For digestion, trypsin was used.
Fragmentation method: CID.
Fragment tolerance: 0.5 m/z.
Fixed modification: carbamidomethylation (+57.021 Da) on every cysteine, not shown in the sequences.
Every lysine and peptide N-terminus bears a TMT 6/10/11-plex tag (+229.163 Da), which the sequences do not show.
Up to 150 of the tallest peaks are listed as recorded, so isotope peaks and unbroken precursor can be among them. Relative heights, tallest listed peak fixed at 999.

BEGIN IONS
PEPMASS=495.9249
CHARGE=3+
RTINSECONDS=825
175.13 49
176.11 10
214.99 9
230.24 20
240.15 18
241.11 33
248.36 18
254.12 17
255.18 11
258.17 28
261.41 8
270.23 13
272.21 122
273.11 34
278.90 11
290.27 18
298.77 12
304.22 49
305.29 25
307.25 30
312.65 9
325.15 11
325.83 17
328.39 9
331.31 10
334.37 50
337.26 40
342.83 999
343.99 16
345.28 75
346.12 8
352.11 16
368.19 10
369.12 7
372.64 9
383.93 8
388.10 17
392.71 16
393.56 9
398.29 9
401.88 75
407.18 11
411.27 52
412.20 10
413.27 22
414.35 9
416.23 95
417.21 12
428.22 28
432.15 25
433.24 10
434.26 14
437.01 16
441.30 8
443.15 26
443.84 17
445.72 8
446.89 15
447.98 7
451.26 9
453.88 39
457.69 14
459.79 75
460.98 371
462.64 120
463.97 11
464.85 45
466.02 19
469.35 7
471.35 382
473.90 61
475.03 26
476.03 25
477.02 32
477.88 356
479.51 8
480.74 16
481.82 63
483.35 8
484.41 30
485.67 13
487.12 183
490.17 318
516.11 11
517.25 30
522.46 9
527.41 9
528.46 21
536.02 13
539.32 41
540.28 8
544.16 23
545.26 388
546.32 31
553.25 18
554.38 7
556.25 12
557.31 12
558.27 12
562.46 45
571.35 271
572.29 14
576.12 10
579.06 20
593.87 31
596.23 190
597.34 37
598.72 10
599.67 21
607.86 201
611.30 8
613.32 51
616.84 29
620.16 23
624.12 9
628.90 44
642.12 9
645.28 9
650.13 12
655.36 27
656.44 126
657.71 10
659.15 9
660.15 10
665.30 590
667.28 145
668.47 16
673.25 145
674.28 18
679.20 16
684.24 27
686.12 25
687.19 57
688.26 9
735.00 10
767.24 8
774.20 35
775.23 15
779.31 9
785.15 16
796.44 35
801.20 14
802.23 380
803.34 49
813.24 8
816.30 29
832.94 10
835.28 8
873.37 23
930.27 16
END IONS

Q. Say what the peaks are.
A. 175.13 [y1], 272.21 [y2], 307.25 [y5(2+)], 342.83 [y6(2+)], 345.28 [b1], 416.23 [b2], 417.21 [b2+i], 462.64 [y8-18(2+) or y8-17(2+)], 471.35 [y8(2+)], 490.17 [precursor-18(3+)], 517.25 [a3], 545.26 [b3], 546.32 [b3+i], 571.35 [y10(2+)], 596.23 [y5-17], 597.34 [y5-17+i], 607.86 [b9(2+)], 613.32 [y5], 655.36 [b4-18], 656.44 [b10(2+)], 667.28 [y6-17], 668.47 [y6-17+i], 673.25 [b4], 674.28 [b4+i], 684.24 [y6], 802.23 [b5], 803.34 [b5+i], 873.37 [b6]

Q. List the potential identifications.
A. DAEQEAGQRPR - 99%

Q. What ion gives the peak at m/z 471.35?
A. The peak at m/z 471.35 belongs to y8(2+), i.e. the last 8 residues (QEAGQRPR), charge 2+.